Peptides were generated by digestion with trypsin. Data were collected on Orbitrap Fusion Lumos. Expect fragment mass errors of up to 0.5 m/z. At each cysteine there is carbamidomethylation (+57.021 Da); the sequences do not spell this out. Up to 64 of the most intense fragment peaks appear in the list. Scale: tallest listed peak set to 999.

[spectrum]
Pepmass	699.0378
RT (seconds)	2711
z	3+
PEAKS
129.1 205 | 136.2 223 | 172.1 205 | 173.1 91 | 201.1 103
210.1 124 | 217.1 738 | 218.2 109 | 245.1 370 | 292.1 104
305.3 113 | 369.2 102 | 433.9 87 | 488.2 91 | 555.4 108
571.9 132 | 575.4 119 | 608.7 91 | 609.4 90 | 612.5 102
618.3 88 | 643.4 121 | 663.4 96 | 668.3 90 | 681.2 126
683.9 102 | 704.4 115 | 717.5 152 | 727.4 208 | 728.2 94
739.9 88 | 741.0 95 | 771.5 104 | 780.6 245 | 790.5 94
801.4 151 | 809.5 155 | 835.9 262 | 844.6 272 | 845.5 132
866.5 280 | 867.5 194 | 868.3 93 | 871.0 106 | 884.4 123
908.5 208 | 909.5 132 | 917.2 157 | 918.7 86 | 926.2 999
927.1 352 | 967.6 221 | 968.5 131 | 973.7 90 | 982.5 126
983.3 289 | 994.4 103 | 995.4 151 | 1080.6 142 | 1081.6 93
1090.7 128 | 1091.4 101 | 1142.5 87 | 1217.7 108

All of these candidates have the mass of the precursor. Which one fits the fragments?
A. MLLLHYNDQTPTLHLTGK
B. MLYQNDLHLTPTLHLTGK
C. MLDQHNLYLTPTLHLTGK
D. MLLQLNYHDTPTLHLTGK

B, which is MLYQNDLHLTPTLHLTGK. Matches among the b and y ions: 12 for A, 15 for B, 13 for C and 10 for D.

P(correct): 0.99
Fragment matches: y3 = 305.3, y5 = 555.4, y6 = 668.3, y8 = 866.5, y8++ = 433.9, y9 = 967.6, y10 = 1080.6, y11 = 1217.7, y14++ = 780.6, y15++ = 844.6, y16++ = 926.2, y17++ = 982.5, b2 = 245.1, y1-H2O = 129.1, a2 = 217.1, imm. Y = 136.2, y8 M+1 = 867.5, y9 M+1 = 968.5, y10 M+1 = 1081.6